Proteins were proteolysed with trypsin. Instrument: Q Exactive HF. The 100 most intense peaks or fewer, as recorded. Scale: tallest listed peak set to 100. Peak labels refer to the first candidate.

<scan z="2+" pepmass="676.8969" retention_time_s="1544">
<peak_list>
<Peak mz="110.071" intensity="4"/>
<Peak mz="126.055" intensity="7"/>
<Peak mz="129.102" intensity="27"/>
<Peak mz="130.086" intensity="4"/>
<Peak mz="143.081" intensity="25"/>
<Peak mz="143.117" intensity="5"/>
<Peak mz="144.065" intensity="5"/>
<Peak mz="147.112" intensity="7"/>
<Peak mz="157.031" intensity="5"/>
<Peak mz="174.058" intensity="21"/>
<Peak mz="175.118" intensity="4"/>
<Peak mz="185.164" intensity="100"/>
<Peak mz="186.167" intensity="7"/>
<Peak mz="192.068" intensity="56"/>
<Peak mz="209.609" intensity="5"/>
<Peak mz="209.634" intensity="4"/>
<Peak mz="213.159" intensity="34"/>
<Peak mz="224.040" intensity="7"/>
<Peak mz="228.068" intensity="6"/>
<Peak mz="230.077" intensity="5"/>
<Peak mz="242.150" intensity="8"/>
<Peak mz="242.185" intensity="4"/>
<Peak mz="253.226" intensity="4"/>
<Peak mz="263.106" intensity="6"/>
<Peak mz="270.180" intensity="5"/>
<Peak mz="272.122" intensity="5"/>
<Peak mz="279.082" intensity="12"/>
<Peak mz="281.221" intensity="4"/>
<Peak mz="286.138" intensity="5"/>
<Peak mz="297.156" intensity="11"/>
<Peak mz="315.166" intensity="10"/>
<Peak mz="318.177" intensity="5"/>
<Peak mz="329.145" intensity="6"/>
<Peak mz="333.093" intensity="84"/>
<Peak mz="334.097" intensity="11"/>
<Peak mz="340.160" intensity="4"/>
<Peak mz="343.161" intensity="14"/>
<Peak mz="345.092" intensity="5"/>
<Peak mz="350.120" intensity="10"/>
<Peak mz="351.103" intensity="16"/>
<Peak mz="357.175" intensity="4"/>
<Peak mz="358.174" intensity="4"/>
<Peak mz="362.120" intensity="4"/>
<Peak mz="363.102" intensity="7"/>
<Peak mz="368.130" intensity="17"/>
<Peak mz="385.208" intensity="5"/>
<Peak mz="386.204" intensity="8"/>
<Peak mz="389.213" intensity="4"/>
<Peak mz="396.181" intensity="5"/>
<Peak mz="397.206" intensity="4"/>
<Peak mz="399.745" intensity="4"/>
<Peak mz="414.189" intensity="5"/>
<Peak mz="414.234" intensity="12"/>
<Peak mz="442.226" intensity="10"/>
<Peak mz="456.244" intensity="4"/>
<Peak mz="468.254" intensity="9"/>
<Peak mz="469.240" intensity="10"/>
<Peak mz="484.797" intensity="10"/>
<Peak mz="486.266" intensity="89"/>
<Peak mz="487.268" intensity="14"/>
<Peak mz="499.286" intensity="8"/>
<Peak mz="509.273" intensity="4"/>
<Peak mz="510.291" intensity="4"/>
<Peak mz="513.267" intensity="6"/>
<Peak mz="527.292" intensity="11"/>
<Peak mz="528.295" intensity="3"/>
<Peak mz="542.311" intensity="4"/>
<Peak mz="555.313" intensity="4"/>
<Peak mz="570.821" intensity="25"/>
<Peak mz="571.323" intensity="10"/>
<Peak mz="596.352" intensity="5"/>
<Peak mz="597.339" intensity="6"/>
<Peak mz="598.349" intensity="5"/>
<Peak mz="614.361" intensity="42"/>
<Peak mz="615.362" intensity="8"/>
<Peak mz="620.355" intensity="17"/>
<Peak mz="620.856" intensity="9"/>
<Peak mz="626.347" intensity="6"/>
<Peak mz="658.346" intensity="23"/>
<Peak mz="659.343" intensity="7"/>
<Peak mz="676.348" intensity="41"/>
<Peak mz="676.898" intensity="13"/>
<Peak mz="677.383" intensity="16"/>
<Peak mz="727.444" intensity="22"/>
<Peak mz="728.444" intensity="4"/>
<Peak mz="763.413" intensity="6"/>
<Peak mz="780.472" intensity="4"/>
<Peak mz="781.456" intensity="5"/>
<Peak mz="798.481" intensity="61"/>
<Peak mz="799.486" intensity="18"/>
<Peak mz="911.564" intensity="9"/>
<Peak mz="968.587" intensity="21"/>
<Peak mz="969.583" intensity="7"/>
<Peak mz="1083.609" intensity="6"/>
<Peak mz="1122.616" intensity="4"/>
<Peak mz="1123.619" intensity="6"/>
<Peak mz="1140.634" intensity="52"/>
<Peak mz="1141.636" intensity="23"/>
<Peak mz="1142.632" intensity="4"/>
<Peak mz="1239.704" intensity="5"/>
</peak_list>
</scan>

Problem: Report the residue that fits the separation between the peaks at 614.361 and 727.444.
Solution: A difference of 113.083 is observed; it matches leucine or isoleucine (L/I), residue mass 113.084.

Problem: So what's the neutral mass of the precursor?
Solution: The expression (m/z − 1.00728) × 2 evaluates to 1351.779 Da.

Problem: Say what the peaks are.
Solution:
147.112	y1 +K
318.177	y3 +GN
389.213	y4 +A
486.266	y5 +P
614.361	y6 +K
727.444	y7 +I
798.481	y8 +A
399.745	y8++
911.564	y9 +I
968.587	y10 +G
484.797	y10++
1083.609	y11 +D
542.311	y11++
1140.634	y12 +G
570.821	y12++
1239.704	y13 +V
620.355	y13++
213.159	b2 +IV
270.180	b3 +G
385.208	b4 +D
442.226	b5 +G
555.313	b6 +I
626.347	b7 +A
129.102	y1-H2O
130.086	y1-NH3
469.240	y5-NH3
597.339	y6-NH3
781.456	y8-NH3
1122.616	y12-H2O
1123.619	y12-NH3
185.164	a2
242.185	a3
414.234	a5
676.898	precursor++
230.077	int GDG
242.150	int GIA
272.122	int VGD
286.138	int DGI
329.145	int VGDG
340.160	int PAGN
343.161	int GDGI
357.175	int DGIA
186.167	a2 isotope
487.268	y5 isotope
571.323	y12++ isotope
615.362	y6 isotope
620.856	y13++ isotope
728.444	y7 isotope
799.486	y8 isotope
969.583	y10 isotope
1141.636	y12 isotope
1142.632	y12 2nd isotope

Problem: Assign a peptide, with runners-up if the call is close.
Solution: IVGDGIAIKPAGNK
Match confidence: 0.99